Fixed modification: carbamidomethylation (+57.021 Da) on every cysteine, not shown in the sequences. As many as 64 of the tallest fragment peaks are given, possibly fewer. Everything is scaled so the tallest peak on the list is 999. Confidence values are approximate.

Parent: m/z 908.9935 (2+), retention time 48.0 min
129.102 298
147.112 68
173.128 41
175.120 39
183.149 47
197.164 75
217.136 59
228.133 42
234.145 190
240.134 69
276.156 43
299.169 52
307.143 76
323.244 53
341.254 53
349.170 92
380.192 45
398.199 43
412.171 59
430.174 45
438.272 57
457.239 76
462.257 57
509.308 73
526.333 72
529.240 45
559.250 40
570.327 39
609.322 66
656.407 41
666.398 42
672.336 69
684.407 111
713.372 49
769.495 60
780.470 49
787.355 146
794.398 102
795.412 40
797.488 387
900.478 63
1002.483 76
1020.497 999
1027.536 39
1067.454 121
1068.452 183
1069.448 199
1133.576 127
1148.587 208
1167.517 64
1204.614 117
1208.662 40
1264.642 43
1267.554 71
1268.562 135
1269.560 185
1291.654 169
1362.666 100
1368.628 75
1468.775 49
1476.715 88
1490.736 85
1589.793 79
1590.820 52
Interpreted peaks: y1-H2O+ 129.102; y1+ 147.112; internal LN 228.133; y2+ 234.145; internal LNA 299.169; b3-H2O+ 323.244; b3+ 341.254; y3+ 349.170; b4-NH3+ 438.272; y4+ 462.257; b5-NH3+ 509.308; b5+ 526.333; internal PEGQF 559.250; y5+ 609.322; a7+ 656.407; b7-H2O+ 666.398; internal PEGQFI 672.336; b7+ 684.407; a8+ 769.495; b8-NH3+ 780.470; y7+ 794.398; y15++ 795.412; b8+ 797.488; precursor-NH3++ 900.478; y9-H2O+ 1002.483; y9+ 1020.497; y10+ 1133.576; y11+ 1204.614; b12+ 1208.662; y12+ 1291.654; y13+ 1362.666; y14+ 1476.715; y15+ 1589.793
Peptide: KVLNASAIPEGQFIDSK, probability 0.99
Mods: none
Calculated monoisotopic mass: 1815.9731 Da
Explained intensity: 61%
Backbone bonds with an ion: 13 of 16
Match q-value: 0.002
Precursor neutral mass: 1815.972 Da
Specificity: one end was not made by the enzyme

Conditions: Species of origin: Mus musculus. The digestion used trypsin. The instrument in this experiment was Q Exactive HF; ions were fragmented by HCD.